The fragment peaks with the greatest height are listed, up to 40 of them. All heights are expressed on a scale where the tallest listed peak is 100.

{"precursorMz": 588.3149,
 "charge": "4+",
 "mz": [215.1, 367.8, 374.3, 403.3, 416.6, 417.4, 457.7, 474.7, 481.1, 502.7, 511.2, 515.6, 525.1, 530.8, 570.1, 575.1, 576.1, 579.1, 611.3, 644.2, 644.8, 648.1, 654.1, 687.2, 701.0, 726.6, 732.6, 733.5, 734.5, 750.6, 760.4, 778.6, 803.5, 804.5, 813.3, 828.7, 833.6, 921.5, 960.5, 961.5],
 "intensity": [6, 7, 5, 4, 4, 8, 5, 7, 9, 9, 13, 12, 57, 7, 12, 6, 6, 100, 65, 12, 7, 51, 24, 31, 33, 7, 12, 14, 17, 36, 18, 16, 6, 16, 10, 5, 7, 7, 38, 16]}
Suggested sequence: QYVQSGDYHNILVVGADK[+8.0142]LSK[+8.0142] (confidence 75%)
Neutral mass: 2349.230 Da
What each peak is:
ion	m/z
y17^3	611.3
y14^3	525.1
b13-H2O^2	750.6
b12-H2O^2	701.0
y19^3	687.2
y18^3	654.1
b7-H2O	760.4
y7	734.5
y8^2	417.4
y7^2	367.8
y8	833.6
b17-H2O^2	921.5
b3-NH3	374.3

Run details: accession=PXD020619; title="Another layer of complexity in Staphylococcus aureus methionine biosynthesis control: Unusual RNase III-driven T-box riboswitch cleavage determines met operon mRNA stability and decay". Sampled organism(s): Staphylococcus aureus subsp. aureus str. Newman. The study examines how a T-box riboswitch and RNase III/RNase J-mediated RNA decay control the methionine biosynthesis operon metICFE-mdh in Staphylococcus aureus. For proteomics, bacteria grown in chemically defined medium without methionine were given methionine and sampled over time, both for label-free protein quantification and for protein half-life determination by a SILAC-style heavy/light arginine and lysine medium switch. Glass-bead lysis, TCEP reduction, iodoacetamide alkylation, tryptic in-solution digest, C18 ZipTip desalting; nanoLC (20 cm C18, 180 min acetonitrile gradient) on Orbitrap Elite/Velos Pro, full scan at 60,000 resolution, top-20 CID MS/MS in ion trap. Conditions of this sample: strain: Newman; material: cells; medium: chemically defined medium without methionine; treatment: methionine addition after methionine deprivation; dose: 10 mM methionine. Proteolysis: trypsin. Fragment m/z values are accurate only to about 0.5.